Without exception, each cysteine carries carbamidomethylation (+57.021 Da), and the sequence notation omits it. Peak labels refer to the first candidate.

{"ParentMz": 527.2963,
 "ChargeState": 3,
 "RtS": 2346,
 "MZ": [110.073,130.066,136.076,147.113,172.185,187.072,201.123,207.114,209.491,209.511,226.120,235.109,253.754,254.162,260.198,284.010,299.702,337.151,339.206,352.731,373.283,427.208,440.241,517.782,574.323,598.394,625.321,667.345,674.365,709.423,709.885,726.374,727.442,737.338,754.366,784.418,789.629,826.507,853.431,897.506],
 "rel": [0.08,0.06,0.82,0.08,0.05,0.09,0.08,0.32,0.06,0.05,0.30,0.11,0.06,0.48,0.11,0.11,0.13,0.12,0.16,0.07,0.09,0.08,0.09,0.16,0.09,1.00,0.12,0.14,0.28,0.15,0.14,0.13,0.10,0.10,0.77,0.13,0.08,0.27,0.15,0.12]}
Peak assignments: y_1 +K (147.113); y_2 +L (260.198); y_3 +L (373.283); y_5 +PQ (598.394); y_5++ (299.702); y_6 +E (727.442); y_7 +V (826.507); b_2 +RP (254.162); b_3 +W (440.241); b_5 +QG (625.321); b_6 +Q[+0.9840] (754.366); b_7 +V (853.431); y_6-H2O (709.423); b_6-NH3 (737.338); a_6 (726.374); int. GQ[+0.9840] (187.072); int. PQ (226.120); int. PQL (339.206)
Hits:
  RPWQGQ[+0.9840]VEPQLLK, probability 95%
Modifications: deamidation on Q6
Mass error: +9.6 ppm
Share of listed intensity explained: 57%
Bond coverage: 9 of 12
Protein: Galactose-1-phosphate uridylyltransferase (GALT, P07902)
Location: 51-63
Taxon: Homo sapiens
Neutral mass: 1578.867 Da
Residues the ladder does not order: R1-P2, Q4-G5, P9-Q10

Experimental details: Material from Homo sapiens was analysed. Proteins were proteolysed with trypsin. Fragmentation was done with HCD.